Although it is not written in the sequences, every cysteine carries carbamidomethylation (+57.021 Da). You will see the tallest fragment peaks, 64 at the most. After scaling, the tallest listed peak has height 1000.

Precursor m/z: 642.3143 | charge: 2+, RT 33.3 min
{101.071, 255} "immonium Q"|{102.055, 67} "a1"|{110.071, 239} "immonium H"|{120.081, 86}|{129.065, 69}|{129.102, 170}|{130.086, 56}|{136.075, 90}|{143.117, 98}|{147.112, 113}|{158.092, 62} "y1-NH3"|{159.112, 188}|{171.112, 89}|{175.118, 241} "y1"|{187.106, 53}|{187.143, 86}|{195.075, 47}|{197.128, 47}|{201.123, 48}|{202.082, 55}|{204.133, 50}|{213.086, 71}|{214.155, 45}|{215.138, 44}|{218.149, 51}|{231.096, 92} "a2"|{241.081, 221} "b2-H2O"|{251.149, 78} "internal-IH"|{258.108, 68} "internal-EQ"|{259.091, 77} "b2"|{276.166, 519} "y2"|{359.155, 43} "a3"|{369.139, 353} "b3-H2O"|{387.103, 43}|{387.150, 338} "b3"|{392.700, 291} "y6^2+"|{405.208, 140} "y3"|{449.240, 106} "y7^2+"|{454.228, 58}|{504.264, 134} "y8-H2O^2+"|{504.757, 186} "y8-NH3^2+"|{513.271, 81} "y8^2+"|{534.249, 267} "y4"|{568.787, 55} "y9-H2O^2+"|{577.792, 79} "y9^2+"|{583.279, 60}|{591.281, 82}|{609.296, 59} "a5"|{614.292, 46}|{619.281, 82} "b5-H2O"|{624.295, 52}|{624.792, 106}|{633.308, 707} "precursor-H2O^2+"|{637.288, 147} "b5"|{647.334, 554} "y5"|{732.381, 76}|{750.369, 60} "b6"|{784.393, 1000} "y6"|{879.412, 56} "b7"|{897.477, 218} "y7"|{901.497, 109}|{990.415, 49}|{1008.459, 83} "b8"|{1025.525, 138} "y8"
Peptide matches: {"EEQIHLEETR": "near certain"}
Chemical formula: C53H86N16O21; Calculated monoisotopic mass: 1282.6153 Da; Mass error: -1.0 ppm; Share of listed intensity explained: 76%; Bonds covered: 9 of 9; Protein: RPW8 domain-containing protein (Mp_3g09190, A0AAF6AYY8); Location: 212-221; Protein's organism: Marchantia polymorpha

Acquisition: Organism(s): Marchantia polymorpha. Experimental condition: run type: fraction series; material: thallus with rhizoids; pooled conditions: Tak-1, Tak-2, Mpfer-1, Mpmri-1; extract: strong cation exchange fractionation; fraction: SCX fraction 5. Protease for the digest: trypsin. The fragmentation method was HCD, and the measurements were made on Q Exactive Plus.